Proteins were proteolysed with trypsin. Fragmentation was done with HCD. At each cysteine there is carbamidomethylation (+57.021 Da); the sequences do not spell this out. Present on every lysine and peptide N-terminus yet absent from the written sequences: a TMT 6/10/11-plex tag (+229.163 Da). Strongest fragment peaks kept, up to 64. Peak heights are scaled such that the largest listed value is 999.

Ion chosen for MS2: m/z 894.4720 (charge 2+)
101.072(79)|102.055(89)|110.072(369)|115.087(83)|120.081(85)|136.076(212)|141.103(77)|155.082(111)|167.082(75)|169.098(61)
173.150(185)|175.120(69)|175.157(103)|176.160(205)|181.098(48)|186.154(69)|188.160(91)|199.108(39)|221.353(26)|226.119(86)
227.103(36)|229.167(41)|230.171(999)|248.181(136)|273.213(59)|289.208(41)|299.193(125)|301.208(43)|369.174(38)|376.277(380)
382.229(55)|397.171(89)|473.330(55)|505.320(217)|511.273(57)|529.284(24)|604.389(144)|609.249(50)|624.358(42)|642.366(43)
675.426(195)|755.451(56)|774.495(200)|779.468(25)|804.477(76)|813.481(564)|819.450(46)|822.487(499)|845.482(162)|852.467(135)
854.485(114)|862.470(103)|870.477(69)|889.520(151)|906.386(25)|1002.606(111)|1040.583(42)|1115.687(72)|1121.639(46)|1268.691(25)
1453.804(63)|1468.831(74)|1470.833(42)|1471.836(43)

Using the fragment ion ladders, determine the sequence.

Precursor (2+) at m/z 894.4720: neutral mass 1786.929 Da.

Reading from the C-terminal end, the y series starts at water plus a proton (19.018):
y1 376.277: +357.259 = K(+229.16)
y2 505.320: +129.043 = E
y3 604.389: +99.069 = V
y4 675.426: +71.037 = A
y5 774.495: +99.069 = V
y6 889.520: +115.025 = D
y7 1002.606: +113.086 = L/I
y8 1115.687: +113.081 = L/I
What is left from the last y ion to MH+: 672.25 = a gap (residues unknown)

Together the steps give {672.25}LLDVAVEK, with each open stretch written as its mass. I and L are not distinguished.

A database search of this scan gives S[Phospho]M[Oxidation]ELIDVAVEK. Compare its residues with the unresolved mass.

Gap 672.25 -> [TMT6plex]-S[Phospho]M[Oxidation]E (672.239)
Total: 1786.919 Da calculated, 1786.929 Da from the precursor.

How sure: 99%
Fragment matches: 230.17 cleaved tag | 376.28 y1 | 505.32 y2 | 774.50 y5 | 675.43 y4 | 845.48 precursor-H3PO4++ | 889.52 y6 | 604.39 y3 | 1002.61 y7 | 862.47 precursor-CH4SO++ | 397.17 b1 | 102.06 E immonium | 1115.69 y8 | 609.25 b3-CH4SO | 369.17 a1